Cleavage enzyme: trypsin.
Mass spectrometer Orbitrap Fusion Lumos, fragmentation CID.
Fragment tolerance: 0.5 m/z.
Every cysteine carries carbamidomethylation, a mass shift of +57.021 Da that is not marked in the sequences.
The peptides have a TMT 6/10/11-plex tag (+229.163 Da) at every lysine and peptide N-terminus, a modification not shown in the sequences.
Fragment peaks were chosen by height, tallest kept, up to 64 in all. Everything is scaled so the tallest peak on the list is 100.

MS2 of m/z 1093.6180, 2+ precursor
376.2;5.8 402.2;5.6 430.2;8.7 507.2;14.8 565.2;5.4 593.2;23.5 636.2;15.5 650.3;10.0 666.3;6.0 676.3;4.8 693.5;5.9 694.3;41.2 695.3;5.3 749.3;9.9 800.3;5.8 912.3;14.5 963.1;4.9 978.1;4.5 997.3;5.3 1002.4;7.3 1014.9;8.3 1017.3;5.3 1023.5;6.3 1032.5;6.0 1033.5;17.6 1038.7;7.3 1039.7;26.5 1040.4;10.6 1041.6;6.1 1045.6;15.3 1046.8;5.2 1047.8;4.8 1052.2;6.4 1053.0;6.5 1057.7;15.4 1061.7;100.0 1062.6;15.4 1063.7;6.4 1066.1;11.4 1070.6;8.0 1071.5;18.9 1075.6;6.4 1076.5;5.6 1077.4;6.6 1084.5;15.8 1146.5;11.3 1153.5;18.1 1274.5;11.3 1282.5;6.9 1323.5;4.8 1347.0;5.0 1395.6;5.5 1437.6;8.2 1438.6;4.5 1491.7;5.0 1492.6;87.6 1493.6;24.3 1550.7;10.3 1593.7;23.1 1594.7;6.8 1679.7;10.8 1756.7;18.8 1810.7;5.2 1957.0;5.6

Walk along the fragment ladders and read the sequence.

The precursor, m/z 1093.6180 with charge state 2+, has neutral mass 2185.221 Da.

y series read C-terminus first; origin at water plus a proton (19.018):
y1 376.2: +357.2 = K(+229.16)
y2 507.2: +131.0 = M
y3 636.2: +129.0 = E
y4 749.3: +113.1 = L/I
y5 912.3: +163.0 = Y
y6 1040.4: +128.1 = Q
y7 1153.5: +113.1 = L/I
y8 1282.5: +129.0 = E
y9 1395.6: +113.1 = L/I
y10 1492.6: +97.0 = P
y11 1593.7: +101.1 = T
y12 1756.7: +163.0 = Y
The last y ion falls 429.5 short of MH+, which corresponds to a gap that may be A + E, or L/I + S, or T + V, after taking off the terminal +229.16 (this step gives no order)

b series, read from the N-terminus, beginning at a proton (1.007):
b2 430.2: +429.2 = a gap that may be A + E, or L/I + S, or T + V, after taking off the terminal +229.16 (this step gives no order)
b3 593.2: +163.0 = Y
b4 694.3: +101.1 = T
b? 1033.5: +339.2 = an open gap
b? 1146.5: +113.0 = L/I
b? 1274.5: +128.0 = Q
b? 1437.6: +163.1 = Y
b? 1550.7: +113.1 = L/I
b? 1679.7: +129.0 = E
b? 1810.7: +131.0 = M
Subtracting water and the last b ion from MH+: 357.5 = K(+229.16)

Together the steps give <429.2>YTPLELQYLEMK, with each open stretch written as its mass. Leu and Ile weigh the same, so both are written L.

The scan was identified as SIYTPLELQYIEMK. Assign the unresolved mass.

(+229.16)-SI accounts for the 429.2 gap (calc. 429.279).
The whole peptide comes to 2185.211 Da, against 2185.221 measured.

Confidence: confident, 99%
Ions assigned:
376.2: y1
507.2: y2
636.2: y3
749.3: y4
912.3: y5
1040.4: y6
1153.5: y7
1282.5: y8
1395.6: y9
1492.6: y10
1593.7: y11
1756.7: y12
430.2: b2
593.2: b3
694.3: b4
1033.5: b7
1146.5: b8
1274.5: b9
1437.6: b10
1550.7: b11
1679.7: b12
1810.7: b13
1023.5: y6-NH3
676.3: b4-H2O
402.2: a2
565.2: a3
666.3: a4
1084.5: parent-H2O++
695.3: b4 13C
1041.6: y6 13C
1438.6: b10 13C
1493.6: y10 13C
1594.7: y11 13C